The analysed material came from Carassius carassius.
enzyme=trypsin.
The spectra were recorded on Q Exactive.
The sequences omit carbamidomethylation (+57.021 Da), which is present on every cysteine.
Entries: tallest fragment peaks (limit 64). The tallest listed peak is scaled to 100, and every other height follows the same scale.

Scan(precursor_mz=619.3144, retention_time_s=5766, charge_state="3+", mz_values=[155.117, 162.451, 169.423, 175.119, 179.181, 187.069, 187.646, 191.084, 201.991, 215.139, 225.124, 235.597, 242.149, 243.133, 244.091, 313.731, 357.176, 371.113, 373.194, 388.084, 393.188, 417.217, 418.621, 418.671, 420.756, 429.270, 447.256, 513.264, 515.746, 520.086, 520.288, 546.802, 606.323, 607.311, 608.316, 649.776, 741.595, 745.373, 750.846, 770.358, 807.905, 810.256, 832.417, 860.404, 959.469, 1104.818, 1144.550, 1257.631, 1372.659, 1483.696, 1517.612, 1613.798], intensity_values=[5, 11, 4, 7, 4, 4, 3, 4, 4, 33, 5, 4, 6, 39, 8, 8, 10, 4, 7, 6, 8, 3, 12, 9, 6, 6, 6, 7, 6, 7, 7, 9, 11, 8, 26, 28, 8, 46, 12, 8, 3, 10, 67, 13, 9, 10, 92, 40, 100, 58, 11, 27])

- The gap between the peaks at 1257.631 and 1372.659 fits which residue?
  The separation is 115.028, consistent with aspartate (D) at residue mass 115.027.

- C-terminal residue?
  Arginine, written R.

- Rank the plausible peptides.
  LELQDIGGAVDHGTAFGR
Reliability: 99%

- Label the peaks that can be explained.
  1372.659 is y14, 1144.550 is y12, 1483.696 is y15-NH3, 745.373 is y7, 1257.631 is y13, 243.133 is b2, 215.139 is a2, 1613.798 is y16, 608.316 is y6, 860.404 is y8, 357.176 is int. LQD, 959.469 is y9, 244.091 is int. QD, 373.194 is y7(2+), 175.119 is y1, 242.149 is int. LQ, 225.124 is b2-H2O

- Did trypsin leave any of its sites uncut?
  No.

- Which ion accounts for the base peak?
  The peak at m/z 1372.659 is assigned to y14, which represents the last 14 residues (DIGGAVDHGTAFGR), charge 1+.

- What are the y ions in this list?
  y1, y6, y7, y8, y9, y12, y13, y14 and y16.